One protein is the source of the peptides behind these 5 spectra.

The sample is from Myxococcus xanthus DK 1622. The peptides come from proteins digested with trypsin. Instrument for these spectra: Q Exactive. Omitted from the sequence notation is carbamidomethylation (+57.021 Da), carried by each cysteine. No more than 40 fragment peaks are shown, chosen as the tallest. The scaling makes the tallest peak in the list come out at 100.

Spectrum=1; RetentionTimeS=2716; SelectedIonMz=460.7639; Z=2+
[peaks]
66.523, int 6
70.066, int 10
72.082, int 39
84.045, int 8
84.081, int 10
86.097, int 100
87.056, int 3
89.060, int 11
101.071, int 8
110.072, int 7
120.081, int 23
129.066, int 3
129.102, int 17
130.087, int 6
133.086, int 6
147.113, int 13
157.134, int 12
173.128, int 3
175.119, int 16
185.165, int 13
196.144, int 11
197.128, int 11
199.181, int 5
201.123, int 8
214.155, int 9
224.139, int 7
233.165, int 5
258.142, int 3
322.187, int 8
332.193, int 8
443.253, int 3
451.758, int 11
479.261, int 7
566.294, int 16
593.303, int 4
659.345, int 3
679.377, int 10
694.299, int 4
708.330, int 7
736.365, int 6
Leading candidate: QLLSFGQK, near certain, 99%
Fragment annotation:
147.11,y1
332.19,y3
479.26,y4
566.29,y5
679.38,y6
129.10,y1-H2O
130.09,y1-NH3
258.14,y2-NH3
224.14,b2-H2O
101.07,a1
214.16,a2
451.76,p-H2O++
173.13,int(LS-CO)
201.12,int(LS)
84.05,imm Q-NH3
84.08,imm K-NH3
86.10,imm L/I
120.08,imm F

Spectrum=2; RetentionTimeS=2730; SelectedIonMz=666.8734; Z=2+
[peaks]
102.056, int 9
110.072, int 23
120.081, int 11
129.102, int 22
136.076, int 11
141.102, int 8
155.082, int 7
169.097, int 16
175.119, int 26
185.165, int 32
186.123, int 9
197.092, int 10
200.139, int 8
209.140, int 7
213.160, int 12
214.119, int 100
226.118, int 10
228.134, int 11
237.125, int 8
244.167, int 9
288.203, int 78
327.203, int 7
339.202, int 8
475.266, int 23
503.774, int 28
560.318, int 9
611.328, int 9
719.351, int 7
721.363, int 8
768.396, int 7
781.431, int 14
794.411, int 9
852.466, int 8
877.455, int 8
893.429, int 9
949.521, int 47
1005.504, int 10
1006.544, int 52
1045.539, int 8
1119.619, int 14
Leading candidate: VNIGPALGHADLR, near certain, 99%
Fragment annotation:
175.12,y1
288.20,y2
611.33,y5
781.43,y7
852.47,y8
949.52,y9
475.27,y9++
1006.54,y10
503.77,y10++
1119.62,y11
560.32,y11++
214.12,b2
327.20,b3
1045.54,b11
197.09,b2-NH3
186.12,a2
141.10,int(PA-CO)
155.08,int(GP)
169.10,int(PA)
200.14,int(NI-CO)
226.12,int(GPA)
228.13,int(NI)
339.20,int(IGPA)
110.07,imm H

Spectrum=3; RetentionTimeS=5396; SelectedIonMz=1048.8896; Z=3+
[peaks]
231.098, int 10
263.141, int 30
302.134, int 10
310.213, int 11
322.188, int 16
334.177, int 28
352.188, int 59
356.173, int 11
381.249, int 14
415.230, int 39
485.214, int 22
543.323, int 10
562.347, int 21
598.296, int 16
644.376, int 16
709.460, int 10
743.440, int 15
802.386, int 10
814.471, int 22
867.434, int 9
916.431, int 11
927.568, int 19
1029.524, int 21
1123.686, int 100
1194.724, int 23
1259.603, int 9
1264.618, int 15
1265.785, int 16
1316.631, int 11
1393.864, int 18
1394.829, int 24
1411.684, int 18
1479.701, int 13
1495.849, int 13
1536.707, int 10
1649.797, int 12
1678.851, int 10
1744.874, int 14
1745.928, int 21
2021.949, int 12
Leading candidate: AFHELGFNITEGYGLTEAAPVLAVTKPGNK, very likely, 90%
Fragment annotation:
415.23,y4
543.32,y5
644.38,y6
743.44,y7
814.47,y8
927.57,y9
1123.69,y11
562.35,y11++
1194.72,y12
1495.85,y15
356.17,b3
485.21,b4
598.30,b5
802.39,b7
916.43,b8
1029.52,b9
1259.60,b11
1316.63,b12
1479.70,b13
1536.71,b14
1649.80,b15
2021.95,b19
231.10,int(TE)
302.13,int(TEA)
310.21,int(PVL)
334.18,int(YGL)
381.25,int(APVL)

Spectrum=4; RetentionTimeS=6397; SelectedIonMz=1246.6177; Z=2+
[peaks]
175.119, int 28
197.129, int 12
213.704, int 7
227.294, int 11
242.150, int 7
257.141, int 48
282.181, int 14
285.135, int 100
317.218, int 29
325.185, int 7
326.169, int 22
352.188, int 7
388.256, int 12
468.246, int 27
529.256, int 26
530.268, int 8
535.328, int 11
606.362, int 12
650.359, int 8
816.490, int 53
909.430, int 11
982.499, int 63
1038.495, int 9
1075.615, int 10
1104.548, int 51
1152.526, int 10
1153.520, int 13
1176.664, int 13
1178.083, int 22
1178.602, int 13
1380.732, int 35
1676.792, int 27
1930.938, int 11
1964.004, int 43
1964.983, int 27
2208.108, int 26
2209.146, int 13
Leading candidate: HFPFPGWNEGFTTSAPLAFAGIK, very likely, 90%
Fragment annotation:
317.22,y3
388.26,y4
535.33,y5
606.36,y6
816.49,y8
1075.62,y11
1176.66,y12
1964.00,y19
982.50,y19++
2208.11,y21
1104.55,y21++
1178.08,y22++
285.14,b2
529.26,b4
257.14,a2
242.15,int(AGI)
282.18,int(APL)

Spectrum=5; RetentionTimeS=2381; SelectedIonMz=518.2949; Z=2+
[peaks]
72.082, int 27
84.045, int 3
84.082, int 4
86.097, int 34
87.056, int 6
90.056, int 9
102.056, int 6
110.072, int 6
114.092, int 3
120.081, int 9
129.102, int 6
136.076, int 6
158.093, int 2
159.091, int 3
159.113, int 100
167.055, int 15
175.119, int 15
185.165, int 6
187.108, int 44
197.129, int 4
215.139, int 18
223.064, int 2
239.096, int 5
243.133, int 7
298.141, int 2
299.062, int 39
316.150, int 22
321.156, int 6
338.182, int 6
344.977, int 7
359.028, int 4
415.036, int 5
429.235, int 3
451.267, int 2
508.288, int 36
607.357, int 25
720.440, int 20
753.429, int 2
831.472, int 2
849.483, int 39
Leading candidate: SVELVGLYR, near certain, 99%
Fragment annotation:
175.12,y1
338.18,y2
451.27,y3
508.29,y4
607.36,y5
720.44,y6
849.48,y7
187.11,b2
316.15,b3
429.24,b4
158.09,y1-NH3
321.16,y2-NH3
831.47,y7-H2O
298.14,b3-H2O
159.11,a2
215.14,int(EL-CO)
243.13,int(EL)
72.08,imm V
84.05,imm E-H2O
86.10,imm L/I
102.06,imm E
136.08,imm Y

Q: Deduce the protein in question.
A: Long-chain-fatty-acid CoA ligase (MXAN_1528, Q1DC43).

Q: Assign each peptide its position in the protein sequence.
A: HFPFPGWNEGFTTSAPLAFAGIK (311-333), SVELVGLYR (389-397), AFHELGFNITEGYGLTEAAPVLAVTKPGNK (889-918), QLLSFGQK (1235-1242), VNIGPALGHADLR (1401-1413).

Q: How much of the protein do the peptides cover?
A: The peptides include 83 of the 1470 residues of the protein (6%).